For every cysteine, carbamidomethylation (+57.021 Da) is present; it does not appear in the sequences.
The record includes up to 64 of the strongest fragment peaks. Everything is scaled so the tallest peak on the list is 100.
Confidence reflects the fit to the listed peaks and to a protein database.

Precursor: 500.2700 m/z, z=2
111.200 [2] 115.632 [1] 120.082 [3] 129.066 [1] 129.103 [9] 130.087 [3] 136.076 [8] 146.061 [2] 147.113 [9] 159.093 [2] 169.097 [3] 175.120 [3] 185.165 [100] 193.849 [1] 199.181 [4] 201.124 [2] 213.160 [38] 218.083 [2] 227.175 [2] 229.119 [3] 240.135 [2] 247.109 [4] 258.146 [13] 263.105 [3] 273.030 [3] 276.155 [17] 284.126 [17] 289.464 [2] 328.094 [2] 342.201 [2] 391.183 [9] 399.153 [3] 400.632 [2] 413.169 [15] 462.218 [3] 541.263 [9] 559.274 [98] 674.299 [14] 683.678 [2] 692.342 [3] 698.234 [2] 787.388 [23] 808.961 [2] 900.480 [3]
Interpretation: VLLDPADEK (strong)
Modified residues: none | Elemental formula: C44H74N10O16 | Mass error: -3.0 ppm | Matched intensity: 88% | Source protein: RNA polymerase II-associated factor 1 homolog (PAF1, Q8N7H5) | Protein positions: 98-106 | Neutral mass: 998.525 Da
What each peak is: 129.103 -> y1-H2O | 130.087 -> y1-NH3 | 147.113 -> y1 | 169.097 -> int(PA) | 185.165 -> a2 | 199.181 -> int(LL-CO) | 201.124 -> int(LD-CO) | 213.160 -> b2 | 227.175 -> int(LL) | 229.119 -> int(LD) | 258.146 -> y2-H2O | 276.155 -> y2 | 284.126 -> int(DPA) | 342.201 -> int(LLD) | 391.183 -> y3 | 399.153 -> int(DPAD) | 413.169 -> int(PADE) | 462.218 -> y4 | 541.263 -> y5-H2O | 559.274 -> y5 | 674.299 -> y6 | 787.388 -> y7 | 900.480 -> y8

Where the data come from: Origin (species): Homo sapiens. Ions fragmented via HCD.